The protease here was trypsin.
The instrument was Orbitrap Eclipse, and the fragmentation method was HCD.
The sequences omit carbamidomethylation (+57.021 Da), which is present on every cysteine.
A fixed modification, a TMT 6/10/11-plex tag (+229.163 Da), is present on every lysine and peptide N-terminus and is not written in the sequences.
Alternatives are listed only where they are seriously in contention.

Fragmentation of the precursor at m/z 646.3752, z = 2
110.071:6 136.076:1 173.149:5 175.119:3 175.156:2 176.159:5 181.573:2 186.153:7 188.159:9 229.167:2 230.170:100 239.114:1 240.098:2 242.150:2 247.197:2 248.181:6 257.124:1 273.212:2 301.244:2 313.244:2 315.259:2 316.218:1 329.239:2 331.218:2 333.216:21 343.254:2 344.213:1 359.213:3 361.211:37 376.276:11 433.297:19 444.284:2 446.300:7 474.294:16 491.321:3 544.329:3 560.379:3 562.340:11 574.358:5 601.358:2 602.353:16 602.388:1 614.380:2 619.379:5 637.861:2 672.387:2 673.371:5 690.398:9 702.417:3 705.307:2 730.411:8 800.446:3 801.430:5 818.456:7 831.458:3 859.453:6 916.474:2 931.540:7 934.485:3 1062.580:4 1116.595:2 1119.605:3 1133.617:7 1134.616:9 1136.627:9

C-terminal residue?
Lysine (K)

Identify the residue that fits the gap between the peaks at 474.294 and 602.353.
The match is glutamine (Q): gap 128.059, residue mass 128.059.

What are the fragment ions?
376.276 y1 | 433.297 y2 | 562.340 y3 | 690.398 y4 | 818.456 y5 | 931.540 y6 | 361.211 b1 | 474.294 b2 | 602.353 b3 | 730.411 b4 | 859.453 b5 | 916.474 b6 | 544.329 y3-H2O | 672.387 y4-H2O | 673.371 y4-NH3 | 800.446 y5-H2O | 801.430 y5-NH3 | 333.216 a1 | 446.300 a2 | 574.358 a3 | 702.417 a4 | 831.458 a5 | 637.861 parent-NH3(2+) | 242.150 int LQ | 257.124 int QQ | 230.170 cleaved tag

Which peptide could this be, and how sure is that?
MLQQEGK, 99%